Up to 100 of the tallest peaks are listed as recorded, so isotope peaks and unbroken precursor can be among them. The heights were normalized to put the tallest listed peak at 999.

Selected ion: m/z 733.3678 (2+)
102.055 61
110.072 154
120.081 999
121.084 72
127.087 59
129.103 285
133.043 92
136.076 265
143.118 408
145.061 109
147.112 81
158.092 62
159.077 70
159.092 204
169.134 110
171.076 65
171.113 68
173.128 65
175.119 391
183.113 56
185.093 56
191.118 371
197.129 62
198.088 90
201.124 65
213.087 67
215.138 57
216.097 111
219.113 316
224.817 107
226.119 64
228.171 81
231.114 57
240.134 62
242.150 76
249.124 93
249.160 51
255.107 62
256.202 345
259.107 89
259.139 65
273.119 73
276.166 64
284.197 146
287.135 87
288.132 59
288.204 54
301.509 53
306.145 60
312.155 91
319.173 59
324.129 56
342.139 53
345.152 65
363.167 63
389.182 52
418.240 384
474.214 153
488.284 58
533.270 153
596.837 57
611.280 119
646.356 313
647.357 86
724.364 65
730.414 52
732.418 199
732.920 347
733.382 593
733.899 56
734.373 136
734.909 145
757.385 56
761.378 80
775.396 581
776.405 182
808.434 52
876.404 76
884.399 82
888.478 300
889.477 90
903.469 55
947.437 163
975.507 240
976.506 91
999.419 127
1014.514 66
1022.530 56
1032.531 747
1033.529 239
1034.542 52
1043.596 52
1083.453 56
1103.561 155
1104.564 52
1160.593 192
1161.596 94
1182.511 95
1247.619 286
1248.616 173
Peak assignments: [(102.055, "immonium E"), (120.081, "immonium F"), (121.084, "immonium F M+1"), (145.061, "int SG"), (158.092, "y1-NH3"), (159.077, "int AS"), (173.128, "int SI-CO"), (175.119, "y1"), (183.113, "int SI-H2O"), (191.118, "a2"), (198.088, "int ASG-H2O"), (201.124, "int SI"), (216.097, "int ASG"), (219.113, "b2"), (259.139, "y2-NH3"), (273.119, "int SGAG"), (276.166, "y2"), (287.135, "int ASGA"), (288.132, "b3-H2O"), (306.145, "b3"), (345.152, "b4-H2O"), (363.167, "b4"), (418.240, "y4"), (533.270, "y5"), (646.356, "y6"), (647.357, "y6 M+1"), (724.364, "prec-H2O 2+"), (757.385, "y7-H2O"), (775.396, "y7"), (776.405, "y7 M+1"), (888.478, "y8"), (889.477, "y8 M+1"), (975.507, "y9"), (976.506, "y9 M+1"), (1014.514, "y10-H2O"), (1032.531, "y10"), (1033.529, "y10 M+1"), (1103.561, "y11"), (1104.564, "y11 M+1"), (1160.593, "y12"), (1161.596, "y12 M+1"), (1247.619, "y13"), (1248.616, "y13 M+1")]
Plausible peptides: {"FASGAGSIELDAATR": "99%"}
Modified residues: none
Molecular formula: C62H100N18O23
Intensity explained: 55%
Bond coverage: 12 of 14

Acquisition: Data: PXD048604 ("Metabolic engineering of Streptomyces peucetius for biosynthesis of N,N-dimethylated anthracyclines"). Species sampled: Streptomyces peucetius subsp. caesius. Cleaved with trypsin. Acquisition details: instrument Q Exactive HF, fragmentation HCD.